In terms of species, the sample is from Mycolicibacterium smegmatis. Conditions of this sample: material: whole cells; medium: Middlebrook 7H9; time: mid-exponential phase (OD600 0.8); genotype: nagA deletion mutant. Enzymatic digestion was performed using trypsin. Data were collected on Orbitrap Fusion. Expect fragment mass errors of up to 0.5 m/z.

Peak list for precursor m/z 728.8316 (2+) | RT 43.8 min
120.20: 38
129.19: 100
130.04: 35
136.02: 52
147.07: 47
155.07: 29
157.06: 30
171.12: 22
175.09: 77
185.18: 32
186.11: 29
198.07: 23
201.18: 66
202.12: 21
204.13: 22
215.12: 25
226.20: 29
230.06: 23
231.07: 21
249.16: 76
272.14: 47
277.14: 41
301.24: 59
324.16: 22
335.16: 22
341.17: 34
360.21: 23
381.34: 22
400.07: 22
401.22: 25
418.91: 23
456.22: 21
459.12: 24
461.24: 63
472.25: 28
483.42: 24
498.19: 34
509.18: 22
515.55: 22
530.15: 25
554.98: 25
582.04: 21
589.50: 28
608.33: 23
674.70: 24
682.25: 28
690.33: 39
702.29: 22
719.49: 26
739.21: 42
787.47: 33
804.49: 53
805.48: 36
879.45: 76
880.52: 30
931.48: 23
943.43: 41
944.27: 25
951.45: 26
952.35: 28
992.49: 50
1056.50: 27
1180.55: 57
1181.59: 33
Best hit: EAAELGM[Oxidation]GAIYC[Carbamidomethyl]R
Reliability: 0.99
Formula: C60H97N17O21S2 | Mass error: +0.0 ppm | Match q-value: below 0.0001 | From protein: Acyl-CoA dehydrogenase (fadE9, I7G5S1) | Location: 45-57 | Order taken from the database: E1-A2, G6-M7, A9-I10
Fragment matches:
175.09  y1
335.16  y2
498.19  y3
682.25  y5
739.21  y6
943.43  y8
472.25  y8²⁺
1056.50  y9
201.18  b2
272.14  b3
401.22  b4
157.06  y1-H2O
931.48  a10
136.02  imm(Y)
944.27  y8 isotope